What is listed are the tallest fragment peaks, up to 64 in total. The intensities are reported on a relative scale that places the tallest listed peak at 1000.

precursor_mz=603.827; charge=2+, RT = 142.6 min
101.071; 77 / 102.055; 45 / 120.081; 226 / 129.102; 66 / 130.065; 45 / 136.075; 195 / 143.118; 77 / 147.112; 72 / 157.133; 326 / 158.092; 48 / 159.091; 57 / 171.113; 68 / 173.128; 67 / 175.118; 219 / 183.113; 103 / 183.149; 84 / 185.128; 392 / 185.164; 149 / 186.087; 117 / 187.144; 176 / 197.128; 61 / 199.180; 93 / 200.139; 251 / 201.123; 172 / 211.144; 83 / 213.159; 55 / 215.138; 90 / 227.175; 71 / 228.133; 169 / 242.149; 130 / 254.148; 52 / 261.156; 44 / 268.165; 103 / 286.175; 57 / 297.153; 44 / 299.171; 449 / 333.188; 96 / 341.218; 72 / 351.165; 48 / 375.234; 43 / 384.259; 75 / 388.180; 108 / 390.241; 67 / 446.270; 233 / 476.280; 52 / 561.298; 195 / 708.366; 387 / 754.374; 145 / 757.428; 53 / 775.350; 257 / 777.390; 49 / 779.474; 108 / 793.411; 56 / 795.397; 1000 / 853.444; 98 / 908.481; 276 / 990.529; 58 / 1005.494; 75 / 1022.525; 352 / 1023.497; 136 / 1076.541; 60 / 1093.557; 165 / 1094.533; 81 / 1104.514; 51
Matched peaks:
175.118	y1
333.188	y3
446.270	y4
561.298	y5
708.366	y6
795.397	y7
908.481	y8
1022.525	y9
1093.557	y10
185.128	b2
299.171	b3
158.092	y1-NH3
777.390	y7-H2O
1005.494	y9-NH3
1076.541	y10-NH3
157.133	a2
173.128	int LS-CO
183.113	int LS-H2O
186.087	int AN
187.144	int IT-CO
197.128	int IT-H2O
200.139	int NL-CO
201.123	int LS
215.138	int IT
228.133	int NL
120.081	imm. F
Best candidate: IANLSFDITGR, probability 99%
PTMs: none
Molecular formula: C53H87N15O17
Theoretical neutral mass: 1205.6404 Da
Intensity explained: 64%
Cleavages seen: 9 of 10
Protein's organism: Homo sapiens
Stretches of unproven order: T9-G10

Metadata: The sample was prepared from Homo sapiens. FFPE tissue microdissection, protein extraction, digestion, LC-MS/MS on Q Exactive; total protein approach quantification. The sample: material: colorectal tissue, microdissected cells (FFPE); clinical group: normal mucosa. Fragmentation used: HCD.